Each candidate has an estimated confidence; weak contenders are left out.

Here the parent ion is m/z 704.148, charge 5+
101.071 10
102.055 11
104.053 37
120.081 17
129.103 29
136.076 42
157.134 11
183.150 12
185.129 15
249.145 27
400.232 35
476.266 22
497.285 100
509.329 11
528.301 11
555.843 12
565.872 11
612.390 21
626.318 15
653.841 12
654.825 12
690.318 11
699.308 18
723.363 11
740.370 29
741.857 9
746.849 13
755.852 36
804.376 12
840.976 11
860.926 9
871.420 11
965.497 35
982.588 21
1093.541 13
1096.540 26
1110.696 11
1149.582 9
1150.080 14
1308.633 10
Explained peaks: 400.232 -> y4, 497.285 -> y5, 249.145 -> y5++, 626.318 -> y6, 740.370 -> y7, 871.420 -> y8, 723.363 -> y13++, 1149.582 -> b21++, 102.055 -> a1, 157.134 -> internal AL-CO, 185.129 -> internal AL, 101.071 -> imm Q, 104.053 -> imm M, 136.076 -> imm Y, 1150.080 -> b21++ isotope
Top candidate: EGNDLYHEMKDAGVLEKAALIYGQMNEPPGAR
Est. probability: 60%

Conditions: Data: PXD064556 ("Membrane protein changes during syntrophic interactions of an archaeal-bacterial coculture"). The study's record names Nitratidesulfovibrio vulgaris str. Hildenborough and Methanococcus maripaludis S2. Conditions of this sample: material: whole cells; medium: CCMA medium, anaerobic, 37 °C; time: stationary phase. Enzyme used for proteolysis: trypsin. Instrument: Orbitrap Exploris 480, HCD.